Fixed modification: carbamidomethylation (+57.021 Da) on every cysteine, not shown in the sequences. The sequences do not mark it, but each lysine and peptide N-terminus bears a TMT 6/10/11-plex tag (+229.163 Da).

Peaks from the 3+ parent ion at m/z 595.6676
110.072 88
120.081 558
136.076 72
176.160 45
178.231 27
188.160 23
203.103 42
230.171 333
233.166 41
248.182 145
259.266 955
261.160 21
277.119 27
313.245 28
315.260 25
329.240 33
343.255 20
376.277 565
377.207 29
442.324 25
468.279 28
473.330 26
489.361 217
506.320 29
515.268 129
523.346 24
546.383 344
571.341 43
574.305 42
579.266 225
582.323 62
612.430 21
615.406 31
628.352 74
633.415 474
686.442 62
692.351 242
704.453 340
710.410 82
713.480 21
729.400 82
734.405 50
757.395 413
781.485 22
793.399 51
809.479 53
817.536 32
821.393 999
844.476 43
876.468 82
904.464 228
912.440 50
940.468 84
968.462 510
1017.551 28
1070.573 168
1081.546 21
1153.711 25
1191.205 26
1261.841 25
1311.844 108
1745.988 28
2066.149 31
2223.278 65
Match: M(ox)SDLEFLASGLK
Reliability: confident, 99%
Modifications: oxidation on M1 | Intensity explained: 69% | Bonds covered: 10 of 11 | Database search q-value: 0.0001 | Protein: Uncharacterized zinc-type alcohol dehydrogenase-like protein AdhB (adhB, O06012) | Protein positions: 261-272 | Observed mass: 1783.981 Da | Order not fixed by the main ion series: S2-D3
Ion assignments:
- 120.081: Imm-F
- 230.171: intact tag
- 233.166: internal FL-CO
- 261.160: internal FL
- 277.119: internal EF
- 376.277: y1
- 377.207: b1
- 489.361: y2
- 515.268: b3-CH4SO
- 546.383: y3
- 579.266: b3
- 615.406: y4-H2O
- 628.352: b4-CH4SO
- 633.415: y4
- 686.442: y5-H2O
- 692.351: b4
- 704.453: y5
- 757.395: b5-CH4SO
- 793.399: a5
- 817.536: y6
- 821.393: b5
- 904.464: b6-CH4SO
- 940.468: a6
- 968.462: b6
- 1017.551: b7-CH4SO
- 1081.546: b7

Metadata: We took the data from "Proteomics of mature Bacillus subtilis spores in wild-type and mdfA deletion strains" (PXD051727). The sample was obtained from Bacillus subtilis PY79. Conditions of this sample: strain: PY79; material: mature spores; extract: high pH reversed-phase peptide fraction; fraction: 6. Protease used: trypsin. Which instrument? Orbitrap Fusion.